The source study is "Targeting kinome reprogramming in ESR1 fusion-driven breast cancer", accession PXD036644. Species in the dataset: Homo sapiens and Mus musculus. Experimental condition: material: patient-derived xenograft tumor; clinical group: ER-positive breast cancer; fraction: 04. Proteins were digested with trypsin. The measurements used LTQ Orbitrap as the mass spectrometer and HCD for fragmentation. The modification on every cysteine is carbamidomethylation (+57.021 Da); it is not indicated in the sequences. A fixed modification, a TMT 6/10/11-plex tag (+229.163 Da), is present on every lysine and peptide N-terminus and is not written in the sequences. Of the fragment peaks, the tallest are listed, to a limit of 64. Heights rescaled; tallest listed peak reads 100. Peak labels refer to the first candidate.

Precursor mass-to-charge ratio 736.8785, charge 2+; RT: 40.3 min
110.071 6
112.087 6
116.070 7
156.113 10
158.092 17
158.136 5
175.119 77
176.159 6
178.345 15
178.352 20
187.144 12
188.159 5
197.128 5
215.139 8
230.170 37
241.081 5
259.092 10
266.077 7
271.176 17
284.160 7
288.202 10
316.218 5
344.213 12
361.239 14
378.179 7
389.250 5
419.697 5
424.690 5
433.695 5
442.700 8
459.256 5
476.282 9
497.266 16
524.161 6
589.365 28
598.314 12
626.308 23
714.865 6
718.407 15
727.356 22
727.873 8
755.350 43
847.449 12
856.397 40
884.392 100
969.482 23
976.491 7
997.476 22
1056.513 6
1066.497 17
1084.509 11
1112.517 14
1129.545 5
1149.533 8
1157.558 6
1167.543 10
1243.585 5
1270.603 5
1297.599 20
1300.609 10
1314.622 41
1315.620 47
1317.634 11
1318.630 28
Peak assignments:
175.12 → y1
288.20 → y2
389.25 → y3
476.28 → y4
589.37 → y5
718.41 → y6
847.45 → y7
976.49 → y8
1129.55 → y9
344.21 → b1
497.27 → b2
626.31 → b3
755.35 → b4
884.39 → b5
442.70 → b5^2
997.48 → b6
1084.51 → b7
158.09 → y1-17
271.18 → y2-17
459.26 → y4-17
1112.52 → y9-17
433.70 → b5-18^2
1066.50 → b7-18
1167.54 → b8-18
316.22 → a1
598.31 → a3
727.36 → a4
856.40 → a5
969.48 → a6
1056.51 → a7
727.87 → prec-18^2
187.14 → TL-28 internal
197.13 → TL-18 internal
215.14 → TL internal
241.08 → EE-18 internal
259.09 → EE internal
110.07 → imm. H
112.09 → imm. R-17
230.17 → tag ion
Possible sequences: {"NH(ox)EEEISTLR": "strong, 90%"}
Modified residues: oxidation on H2
Molecular formula: C58[13C]4H102N17[15N]O23
Precursor error: -3.1 ppm
Explained intensity: 69%
Backbone bonds with an ion: 9 of 9
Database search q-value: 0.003